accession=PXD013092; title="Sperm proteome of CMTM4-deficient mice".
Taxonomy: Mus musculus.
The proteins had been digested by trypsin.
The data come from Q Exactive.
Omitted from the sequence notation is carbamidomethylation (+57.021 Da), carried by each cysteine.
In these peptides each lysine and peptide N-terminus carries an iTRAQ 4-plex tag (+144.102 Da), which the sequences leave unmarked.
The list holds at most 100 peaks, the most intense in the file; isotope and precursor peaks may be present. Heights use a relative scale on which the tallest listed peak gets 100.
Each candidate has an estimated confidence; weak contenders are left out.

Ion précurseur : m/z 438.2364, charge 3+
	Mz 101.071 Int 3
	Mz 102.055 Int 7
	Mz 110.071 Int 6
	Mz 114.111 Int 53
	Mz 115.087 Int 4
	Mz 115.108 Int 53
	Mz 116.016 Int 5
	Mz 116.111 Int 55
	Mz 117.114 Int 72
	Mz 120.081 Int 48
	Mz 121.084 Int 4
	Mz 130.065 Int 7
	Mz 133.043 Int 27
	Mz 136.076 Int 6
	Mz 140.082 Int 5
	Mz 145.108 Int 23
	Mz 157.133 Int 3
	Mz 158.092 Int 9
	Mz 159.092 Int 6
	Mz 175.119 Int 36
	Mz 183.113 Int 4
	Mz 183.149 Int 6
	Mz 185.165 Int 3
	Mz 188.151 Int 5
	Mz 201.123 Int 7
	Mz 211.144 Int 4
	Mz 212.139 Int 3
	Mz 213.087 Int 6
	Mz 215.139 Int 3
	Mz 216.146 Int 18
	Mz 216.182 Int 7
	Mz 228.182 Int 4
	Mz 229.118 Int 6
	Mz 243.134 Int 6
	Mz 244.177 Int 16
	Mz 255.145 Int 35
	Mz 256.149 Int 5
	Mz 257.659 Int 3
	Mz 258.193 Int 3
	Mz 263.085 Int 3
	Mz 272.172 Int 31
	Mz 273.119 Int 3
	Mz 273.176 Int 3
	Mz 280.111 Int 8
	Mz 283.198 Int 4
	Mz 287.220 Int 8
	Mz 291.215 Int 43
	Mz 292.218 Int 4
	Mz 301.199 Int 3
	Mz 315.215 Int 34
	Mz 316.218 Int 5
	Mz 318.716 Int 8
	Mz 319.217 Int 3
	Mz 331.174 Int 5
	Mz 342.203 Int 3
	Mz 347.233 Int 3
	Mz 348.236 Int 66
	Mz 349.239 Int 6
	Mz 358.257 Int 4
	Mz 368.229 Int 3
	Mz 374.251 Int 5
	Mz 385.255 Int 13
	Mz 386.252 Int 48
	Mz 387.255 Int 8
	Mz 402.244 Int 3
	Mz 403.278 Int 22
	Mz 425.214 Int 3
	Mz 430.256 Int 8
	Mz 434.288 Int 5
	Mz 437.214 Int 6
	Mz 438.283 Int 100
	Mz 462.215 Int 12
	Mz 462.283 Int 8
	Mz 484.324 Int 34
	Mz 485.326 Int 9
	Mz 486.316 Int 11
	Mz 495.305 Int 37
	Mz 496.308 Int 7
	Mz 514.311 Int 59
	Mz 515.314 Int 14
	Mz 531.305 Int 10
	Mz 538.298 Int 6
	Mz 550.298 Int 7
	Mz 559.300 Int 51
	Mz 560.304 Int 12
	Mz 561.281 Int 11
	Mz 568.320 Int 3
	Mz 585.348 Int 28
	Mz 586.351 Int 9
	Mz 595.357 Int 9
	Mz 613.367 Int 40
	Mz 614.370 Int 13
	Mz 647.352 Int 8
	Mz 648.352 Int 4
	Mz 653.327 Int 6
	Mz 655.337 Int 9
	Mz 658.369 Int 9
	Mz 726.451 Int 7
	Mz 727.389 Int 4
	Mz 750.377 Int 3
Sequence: VWEVCFGK (prob. 0.99)
Modified residues: only the fixed ones | Molecular formula: C56[13C]6H93N13[15N]2O14S | Calculated monoisotopic mass: 1311.6889 Da | Share of listed intensity explained: 42% | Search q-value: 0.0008 | From protein: Transducin beta-like protein 2 (Tbl2, Q9R099) | Position in protein: 251-258 | Species: Mus musculus | Neutral mass: 1311.687 Da | Residues the ladder does not order: none
Annotated peaks: {"117.114": "reporter ion", "348.236": "y2", "116.111": "reporter ion", "115.108": "reporter ion", "114.111": "reporter ion", "559.300": "b3", "120.081": "F immonium", "291.215": "y1", "495.305": "y3", "133.043": "C(cam) immonium", "145.108": "tag ion", "244.177": "b1", "560.304": "b3 M+1", "531.305": "a3", "655.337": "y4", "658.369": "b4", "430.256": "b2", "496.308": "y3 M+1", "102.055": "E immonium", "216.182": "a1", "159.092": "W immonium", "349.239": "y2 M+1", "292.218": "y1 M+1", "121.084": "F immonium M+1"}